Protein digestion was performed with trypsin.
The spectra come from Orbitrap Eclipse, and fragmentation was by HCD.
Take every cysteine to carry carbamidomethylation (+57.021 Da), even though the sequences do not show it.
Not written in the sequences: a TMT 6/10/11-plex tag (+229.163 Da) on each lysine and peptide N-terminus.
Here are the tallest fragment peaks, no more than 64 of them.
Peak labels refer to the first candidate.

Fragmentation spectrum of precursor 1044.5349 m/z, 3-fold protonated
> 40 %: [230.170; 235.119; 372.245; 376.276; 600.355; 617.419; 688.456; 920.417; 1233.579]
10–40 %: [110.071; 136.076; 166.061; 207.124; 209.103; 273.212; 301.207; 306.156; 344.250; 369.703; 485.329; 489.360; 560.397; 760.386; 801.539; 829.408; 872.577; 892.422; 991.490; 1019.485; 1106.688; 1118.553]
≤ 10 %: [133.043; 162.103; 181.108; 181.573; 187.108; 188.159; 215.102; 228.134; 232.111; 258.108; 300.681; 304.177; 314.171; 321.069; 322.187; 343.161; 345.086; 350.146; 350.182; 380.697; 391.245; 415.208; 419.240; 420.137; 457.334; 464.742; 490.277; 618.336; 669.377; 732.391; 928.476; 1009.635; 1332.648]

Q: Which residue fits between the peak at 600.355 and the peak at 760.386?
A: The two peaks differ by 160.031; this matches cysteine (C) with carbamidomethylation, residue mass 160.031.

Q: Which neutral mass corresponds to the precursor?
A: Applying (m/z − 1.00728) × 3 yields 3130.583 Da.

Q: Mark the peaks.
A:
* 376.28 = y1
* 489.36 = y2
* 560.40 = y3
* 617.42 = y4
* 688.46 = y5
* 801.54 = y6
* 872.58 = y7
* 1009.64 = y8
* 1106.69 = y9
* 301.21 = b1
* 372.25 = b2
* 485.33 = b3
* 600.36 = b4
* 760.39 = b5
* 920.42 = b6
* 1019.49 = b7
* 1118.55 = b8
* 1233.58 = b9
* 1332.65 = b10
* 273.21 = a1
* 344.25 = a2
* 457.33 = a3
* 732.39 = a5
* 892.42 = a6
* 991.49 = a7
* 181.11 = internal HA-CO
* 187.11 = internal VD-CO
* 207.12 = internal PH-CO
* 209.10 = internal HA
* 215.10 = internal VD
* 228.13 = internal VQ
* 235.12 = internal PH
* 258.11 = internal QE
* 306.16 = internal PHA
* 314.17 = internal VVD
* 321.07 = internal CC
* 322.19 = internal HAI
* 343.16 = internal DVQ
* 350.15 = internal DPH
* 419.24 = internal PHAI
* 420.14 = internal CCV
* 490.28 = internal PHAIA
* 110.07 = imm(H)
* 133.04 = imm(C(cam))
* 136.08 = imm(Y)
* 230.17 = tag ion

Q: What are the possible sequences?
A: AALDCCVVDVQEYSADPHAIAGALK (confidence 99%)